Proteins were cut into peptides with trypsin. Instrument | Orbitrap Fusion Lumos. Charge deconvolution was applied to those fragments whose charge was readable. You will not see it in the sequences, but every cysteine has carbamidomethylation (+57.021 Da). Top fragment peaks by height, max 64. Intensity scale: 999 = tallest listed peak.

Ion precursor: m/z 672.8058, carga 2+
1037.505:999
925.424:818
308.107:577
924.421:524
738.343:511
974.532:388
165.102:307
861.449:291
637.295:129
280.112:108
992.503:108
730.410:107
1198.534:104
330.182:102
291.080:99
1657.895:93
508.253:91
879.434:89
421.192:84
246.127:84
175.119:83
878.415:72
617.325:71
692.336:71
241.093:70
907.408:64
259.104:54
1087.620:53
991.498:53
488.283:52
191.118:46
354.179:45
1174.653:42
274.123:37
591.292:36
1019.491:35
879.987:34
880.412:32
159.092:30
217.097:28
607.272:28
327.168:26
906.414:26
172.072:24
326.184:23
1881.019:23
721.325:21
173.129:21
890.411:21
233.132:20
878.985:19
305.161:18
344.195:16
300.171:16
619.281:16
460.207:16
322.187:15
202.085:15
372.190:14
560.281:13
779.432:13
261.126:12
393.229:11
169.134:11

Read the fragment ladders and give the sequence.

Precursor m/z 672.8058, charge 2+, neutral mass 1343.597 Da.

Reading the y ions from the C-terminus, with water plus a proton (19.018) as the start:
y1 175.119: +156.101 = R
y2 322.187: +147.068 = F
y3 393.229: +71.042 = A
y4 508.253: +115.024 = possibly D
y5 637.295: +129.042 = E
y6 738.343: +101.048 = T
y7 924.421: +186.078 = W
y8 1037.505: +113.084 = L/I
Whole peptide (MH+) minus the last y ion: 307.10 = maybe C(+57.02) + F; order not shown

From the N-terminus, the b series, with one proton (1.007) as its origin:
b2 308.107: +307.100 = maybe C(+57.02) + F; order not shown
b3 421.192: +113.085 = L/I
b4 607.272: +186.080 = W

Result: {307.100}LWTE{115.024}AFR, incomplete where a mass is shown. Read L as L or I.

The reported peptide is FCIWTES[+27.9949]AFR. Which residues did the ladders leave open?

The gap of 307.100 is FC[+57.0215], calculated 307.099.
The gap of 115.024 is S[+27.9949], calculated 115.027.
Total: 1343.597 Da calculated, 1343.597 Da from the precursor.

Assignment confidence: high
Identified fragments:
175.119,y1
322.187,y2
393.229,y3
508.253,y4
637.295,y5
738.343,y6
924.421,y7
1037.505,y8
308.107,b2
421.192,b3
607.272,b4
305.161,y2-17
619.281,y5-18
906.414,y7-18
1019.491,y8-18
280.112,a2
246.127,int(CI-28)
274.123,int(CI)
300.171,int(IW)
159.092,W immonium